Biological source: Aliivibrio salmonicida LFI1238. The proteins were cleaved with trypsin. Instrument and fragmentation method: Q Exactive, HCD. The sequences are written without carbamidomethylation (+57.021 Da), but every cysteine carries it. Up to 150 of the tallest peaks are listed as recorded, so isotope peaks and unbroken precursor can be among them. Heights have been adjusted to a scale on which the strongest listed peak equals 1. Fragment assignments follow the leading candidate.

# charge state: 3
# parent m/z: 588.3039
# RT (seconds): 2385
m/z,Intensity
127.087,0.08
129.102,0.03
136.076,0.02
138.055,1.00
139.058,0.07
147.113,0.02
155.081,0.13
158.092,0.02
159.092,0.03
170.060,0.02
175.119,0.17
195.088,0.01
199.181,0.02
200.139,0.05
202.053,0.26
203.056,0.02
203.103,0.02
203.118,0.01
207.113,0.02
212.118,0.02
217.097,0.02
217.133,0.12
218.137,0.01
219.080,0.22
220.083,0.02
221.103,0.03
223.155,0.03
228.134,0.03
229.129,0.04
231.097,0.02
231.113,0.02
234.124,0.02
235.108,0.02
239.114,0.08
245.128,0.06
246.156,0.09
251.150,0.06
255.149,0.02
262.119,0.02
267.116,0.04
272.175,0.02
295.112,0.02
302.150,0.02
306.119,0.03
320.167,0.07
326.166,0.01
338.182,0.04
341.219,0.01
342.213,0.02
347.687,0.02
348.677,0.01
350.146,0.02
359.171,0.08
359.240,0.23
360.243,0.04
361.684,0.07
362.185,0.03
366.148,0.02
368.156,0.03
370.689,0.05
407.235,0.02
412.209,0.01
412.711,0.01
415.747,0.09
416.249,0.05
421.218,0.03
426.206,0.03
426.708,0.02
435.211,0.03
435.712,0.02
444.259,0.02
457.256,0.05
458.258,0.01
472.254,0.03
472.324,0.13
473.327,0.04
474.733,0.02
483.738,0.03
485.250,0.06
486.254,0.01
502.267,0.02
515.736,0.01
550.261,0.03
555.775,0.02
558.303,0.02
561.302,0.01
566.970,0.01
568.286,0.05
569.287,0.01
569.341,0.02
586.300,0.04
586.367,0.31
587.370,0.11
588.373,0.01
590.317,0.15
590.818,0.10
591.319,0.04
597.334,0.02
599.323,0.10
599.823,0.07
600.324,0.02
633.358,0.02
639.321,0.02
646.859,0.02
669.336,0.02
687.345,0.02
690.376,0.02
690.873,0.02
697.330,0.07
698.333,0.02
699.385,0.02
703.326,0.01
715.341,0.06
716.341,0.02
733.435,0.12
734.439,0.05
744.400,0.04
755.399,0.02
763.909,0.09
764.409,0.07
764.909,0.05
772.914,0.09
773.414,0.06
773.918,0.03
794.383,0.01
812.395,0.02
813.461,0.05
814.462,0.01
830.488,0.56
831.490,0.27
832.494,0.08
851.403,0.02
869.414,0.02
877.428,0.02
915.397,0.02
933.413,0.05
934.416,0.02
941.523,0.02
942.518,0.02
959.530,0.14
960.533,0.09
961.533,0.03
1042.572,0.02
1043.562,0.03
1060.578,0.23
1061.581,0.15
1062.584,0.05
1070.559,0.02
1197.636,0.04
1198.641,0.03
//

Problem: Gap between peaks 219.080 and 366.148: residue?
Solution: The peaks are 147.068 apart, matching phenylalanine (F) with residue mass 147.068.

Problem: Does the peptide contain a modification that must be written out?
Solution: Yes, the peptide has oxidation on M2.

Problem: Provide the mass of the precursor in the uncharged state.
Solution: A neutral mass of 1761.890 Da follows from (m/z − 1.00728) × 3.

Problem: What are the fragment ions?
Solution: 175.119 y1 +R, 246.156 y2 +A, 359.240 y3 +I, 472.324 y4 +I, 586.367 y5 +N, 733.435 y6 +F, 830.488 y7 +P, 415.747 y7(2+), 959.530 y8 +E, 1060.578 y9 +T, 1197.636 y10 +H, 599.323 y10(2+), 699.385 y12(2+) +SL, 772.914 y13(2+) +F, 219.080 b2 +AM[+15.9949], 366.148 b3 +F, 703.326 b6 +SLH, 933.413 b8 +TE, 515.736 b9(2+) +P, 158.092 y1-NH3, 229.129 y2-NH3, 342.213 y3-NH3, 569.341 y5-NH3, 813.461 y7-NH3, 407.235 y7-NH3(2+), 941.523 y8-H2O, 1042.572 y9-H2O, 590.317 y10-H2O(2+), 646.859 y11-H2O(2+), 690.376 y12-H2O(2+), 690.873 y12-NH3(2+), 763.909 y13-H2O(2+), 155.081 b2-CH4SO, 302.150 b3-CH4SO, 502.267 b5-CH4SO, 639.321 b6-CH4SO, 869.414 b8-CH4SO, 915.397 b8-H2O, 566.970 parent-CH4SO(3+), 200.139 internal NI-CO, 203.103 internal TE-CO, 207.113 internal FS-CO, 217.097 internal FS-H2O, 217.133 internal PF-CO, 221.103 internal HT-H2O, 223.155 internal LH-CO, 228.134 internal NI, 231.097 internal TE, 234.124 internal FN-CO, 235.108 internal FS, 239.114 internal HT, 245.128 internal PF, 251.150 internal LH, 262.119 internal FN, 267.116 internal M[+15.9949]F-CO, 295.112 internal M[+15.9949]F, 338.182 internal SLH, 341.219 internal NII, 350.146 internal HTE-H2O, 359.171 internal PFN, 368.156 internal HTE, 472.254 internal PFNI, 485.250 internal FSLH, 218.137 internal PF-CO+i, 220.083 b2+i, 360.243 y3+i, 416.249 y7(2+)+i, 473.327 y4+i, 486.254 internal FSLH+i, 587.370 y5+i, 588.373 y5+2i, 590.818 y10-H2O(2+)+i, 591.319 y10-H2O(2+)+2i, 599.823 y10(2+)+i, 600.324 y10(2+)+2i, 734.439 y6+i, 764.409 y13-H2O(2+)+i, 764.909 y13-H2O(2+)+2i, 773.414 y13(2+)+i, 773.918 y13(2+)+2i, 814.462 y7-NH3+i, 831.490 y7+i, 832.494 y7+2i, 934.416 b8+i, 960.533 y8+i, 961.533 y8+2i, 1061.581 y9+i, 1062.584 y9+2i, 1198.641 y10+i

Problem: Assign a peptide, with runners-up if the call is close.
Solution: {"AM[+15.9949]FSLHTEPFNIIAR": 0.99}